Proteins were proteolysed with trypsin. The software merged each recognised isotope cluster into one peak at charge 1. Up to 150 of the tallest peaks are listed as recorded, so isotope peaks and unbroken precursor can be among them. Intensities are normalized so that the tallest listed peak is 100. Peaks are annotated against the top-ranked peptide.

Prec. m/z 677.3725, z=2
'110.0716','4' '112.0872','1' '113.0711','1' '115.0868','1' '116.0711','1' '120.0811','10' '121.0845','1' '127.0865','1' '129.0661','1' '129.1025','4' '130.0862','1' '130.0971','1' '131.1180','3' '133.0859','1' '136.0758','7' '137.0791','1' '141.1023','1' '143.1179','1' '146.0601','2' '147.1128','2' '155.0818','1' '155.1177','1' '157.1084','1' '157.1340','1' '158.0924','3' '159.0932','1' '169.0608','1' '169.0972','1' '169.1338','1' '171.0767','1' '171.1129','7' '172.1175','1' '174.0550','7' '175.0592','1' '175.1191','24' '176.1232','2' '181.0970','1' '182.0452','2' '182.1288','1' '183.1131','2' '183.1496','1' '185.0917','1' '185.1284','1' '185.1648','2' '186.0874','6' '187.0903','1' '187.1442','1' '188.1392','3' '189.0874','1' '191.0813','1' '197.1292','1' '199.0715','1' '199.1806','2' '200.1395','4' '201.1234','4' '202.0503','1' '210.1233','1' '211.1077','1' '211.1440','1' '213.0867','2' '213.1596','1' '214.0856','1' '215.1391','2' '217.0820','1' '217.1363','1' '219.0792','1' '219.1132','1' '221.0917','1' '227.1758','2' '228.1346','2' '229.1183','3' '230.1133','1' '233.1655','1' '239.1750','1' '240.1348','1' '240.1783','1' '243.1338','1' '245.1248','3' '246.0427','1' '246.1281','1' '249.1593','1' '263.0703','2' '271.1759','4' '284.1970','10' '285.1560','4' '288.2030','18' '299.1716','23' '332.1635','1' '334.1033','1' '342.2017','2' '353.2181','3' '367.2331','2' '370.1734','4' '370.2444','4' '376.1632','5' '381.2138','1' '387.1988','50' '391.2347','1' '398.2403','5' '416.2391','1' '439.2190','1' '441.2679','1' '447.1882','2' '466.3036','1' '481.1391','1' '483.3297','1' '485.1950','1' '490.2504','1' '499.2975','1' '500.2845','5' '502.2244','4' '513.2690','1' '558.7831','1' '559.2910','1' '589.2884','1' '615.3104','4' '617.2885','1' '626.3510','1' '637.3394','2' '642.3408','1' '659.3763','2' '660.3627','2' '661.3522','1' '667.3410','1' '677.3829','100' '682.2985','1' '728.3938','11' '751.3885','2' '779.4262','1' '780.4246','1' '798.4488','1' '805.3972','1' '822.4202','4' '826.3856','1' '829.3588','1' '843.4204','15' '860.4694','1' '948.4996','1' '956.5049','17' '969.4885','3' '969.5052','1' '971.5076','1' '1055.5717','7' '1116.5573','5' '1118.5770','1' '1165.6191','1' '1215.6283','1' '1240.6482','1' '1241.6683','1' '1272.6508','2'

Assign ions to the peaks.
y1 +R (175.1191) | y3 +PD (387.1988) | y4 +D (502.2244) | y5 +I (615.3104) | y6 +L (728.3938) | y7 +D (843.4204) | y8 +I (956.5049) | y9 +V (1055.5717) | y11 +GQ (1240.6482) | b2 +LG (171.1129) | b3 +Q (299.1716) | b4 +V (398.2403) | b6 +ID (626.3510) | y1-H2O (157.1084) | y1-NH3 (158.0924) | y3-NH3 (370.1734) | y4-NH3 (485.1950) | y10-H2O (1165.6191) | b4-NH3 (381.2138) | a2 (143.1179) | a3 (271.1759) | a4 (370.2444) | int DP-CO (185.0917) | int VI-CO (185.1648) | int GQ (186.0874) | int LI-CO (199.1806) | int QV-CO (200.1395) | int ID-CO (201.1234) | int DP (213.0867) | int VI (213.1596) | int LI (227.1758) | int QV (228.1346) | int ID (229.1183) | int GQV (285.1560) | int IDL (342.2017) | int VIDL (441.2679) | immonium R-NH3 (112.0872) | b2 isotope (172.1175) | y1 isotope (176.1232) | int GQ isotope (187.0903)

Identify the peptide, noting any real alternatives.
LGQVIDLIDPDR (confidence 0.99)

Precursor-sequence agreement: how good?
Compared with the calculated m/z (677.3723), the error amounts to +0.3 ppm.

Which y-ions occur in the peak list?
y1, y3, y4, y5, y6, y7, y8, y9 and y11.

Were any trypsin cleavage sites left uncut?
Zero missed sites.

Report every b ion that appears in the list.
b2, b3, b4 and b6.